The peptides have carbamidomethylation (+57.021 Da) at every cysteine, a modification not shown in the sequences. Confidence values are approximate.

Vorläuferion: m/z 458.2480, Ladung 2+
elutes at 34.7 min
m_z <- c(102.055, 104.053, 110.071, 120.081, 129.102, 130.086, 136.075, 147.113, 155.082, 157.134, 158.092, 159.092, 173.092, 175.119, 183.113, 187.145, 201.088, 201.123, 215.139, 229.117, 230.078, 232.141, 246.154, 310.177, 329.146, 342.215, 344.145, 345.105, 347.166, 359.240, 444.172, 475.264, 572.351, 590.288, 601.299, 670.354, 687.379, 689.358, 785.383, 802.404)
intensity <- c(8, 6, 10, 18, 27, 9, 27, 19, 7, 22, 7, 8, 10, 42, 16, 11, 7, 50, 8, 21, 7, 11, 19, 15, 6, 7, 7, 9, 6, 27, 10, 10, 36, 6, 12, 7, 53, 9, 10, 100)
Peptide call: IDDNVIAR (very high, 99%)
PTMs: none
Precursor mass error: -0.8 ppm
Intensity explained: 59%
Protein: Acetate kinase (ackA2, Q1LQX8)
Location: 117-124
Neutral mass: 914.481 Da
Residues the ladder does not order: N4-V5
What each peak is: 158.092: y1-17, 175.119: y1, 201.123: a2, 229.117: b2, 230.078: int(DN), 246.154: y2, 329.146: int(DNV), 342.215: y3-17, 344.145: b3, 345.105: int(DDN), 359.240: y3, 444.172: int(DDNV), 572.351: y5, 687.379: y6, 785.383: y7-17, 802.404: y7

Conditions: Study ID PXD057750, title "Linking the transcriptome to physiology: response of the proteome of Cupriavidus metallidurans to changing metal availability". Sample organism: Cupriavidus metallidurans CH34. Conditions of this sample: medium: Tris-buffered mineral salt medium with sodium gluconate. The sample was digested using trypsin. Spectra were acquired by HCD fragmentation; the instrument was Orbitrap Exploris 480.